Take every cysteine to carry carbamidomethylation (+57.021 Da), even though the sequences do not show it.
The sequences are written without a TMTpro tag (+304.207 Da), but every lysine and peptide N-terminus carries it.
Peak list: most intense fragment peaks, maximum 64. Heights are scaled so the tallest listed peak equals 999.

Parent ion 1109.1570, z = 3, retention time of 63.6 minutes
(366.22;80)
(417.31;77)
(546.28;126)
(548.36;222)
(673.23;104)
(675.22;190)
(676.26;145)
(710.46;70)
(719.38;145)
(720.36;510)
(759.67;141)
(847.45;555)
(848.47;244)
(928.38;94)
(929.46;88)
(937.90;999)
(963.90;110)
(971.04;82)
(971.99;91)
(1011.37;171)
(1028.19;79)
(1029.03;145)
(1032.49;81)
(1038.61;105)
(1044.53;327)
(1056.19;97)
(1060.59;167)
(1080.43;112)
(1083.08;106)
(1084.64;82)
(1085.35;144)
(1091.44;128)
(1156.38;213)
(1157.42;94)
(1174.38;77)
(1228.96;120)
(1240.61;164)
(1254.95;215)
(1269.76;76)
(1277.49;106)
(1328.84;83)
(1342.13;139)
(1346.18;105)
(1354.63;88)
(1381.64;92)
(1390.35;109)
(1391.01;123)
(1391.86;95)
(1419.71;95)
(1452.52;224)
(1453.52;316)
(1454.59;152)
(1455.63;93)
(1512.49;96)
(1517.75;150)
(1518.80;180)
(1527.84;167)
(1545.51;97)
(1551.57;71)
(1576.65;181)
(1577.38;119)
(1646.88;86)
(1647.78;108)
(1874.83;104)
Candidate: ATLEQPETDEVEQVS(+79.97)ESNS(+79.97)IEELER, possible, 60%; or ATLEQPETDEVEQVS(+79.97)ES(+79.97)NSIEELER, unlikely, 30%; or ATLEQPETDEVEQVSES(+79.97)NS(+79.97)IEELER, unlikely, 5%
Protein match: STE20-like serine/threonine-protein kinase (Slk, O54988) | Organism: Mus musculus
Peak assignments (best match): 417.31: y3; 546.28: y4; 675.22: y5; 719.38: b4; 847.45: b5; 848.47: b5 iso1; 937.90: b14^2; 971.99: b15-H3PO4^2; 1085.35: b16^2; 1156.38: y9; 1157.42: y9 iso1; 1254.95: y21-H3PO4^2; 1269.76: b19^2; 1381.64: b21-H2O^2; 1391.01: b21^2; 1452.52: y11; 1453.52: y12-H3PO4; 1454.59: y12-H3PO4 iso1; 1517.75: b11; 1551.57: y12; 1576.65: b24^2; 1646.88: b12; 1647.78: b12 iso1

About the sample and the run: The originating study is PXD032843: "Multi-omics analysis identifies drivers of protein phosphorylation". The sample was prepared from Mus musculus. Urea lysis, reduction/alkylation, Lys-C/trypsin digestion, TMT16plex (heart, kidney) or TMT11plex (liver) labelling with pooled reference channel, Fe-NTA phosphopeptide enrichment; nanoLC on Orbitrap Eclipse/Lumos, SPS-MS3, FAIMS. Sample conditions: strain: Collaborative Cross strains (mixed in multiplex); material: kidney; treatment: fasted 6 hours; extract: Fe-NTA phosphopeptide enrichment; multiplexed samples: male and female mice of 58 Collaborative Cross strains plus pooled reference. Proteolysis was carried out with trypsin. Which fragmentation method? CID. Fragment masses are of low resolution, good to about 0.5 m/z.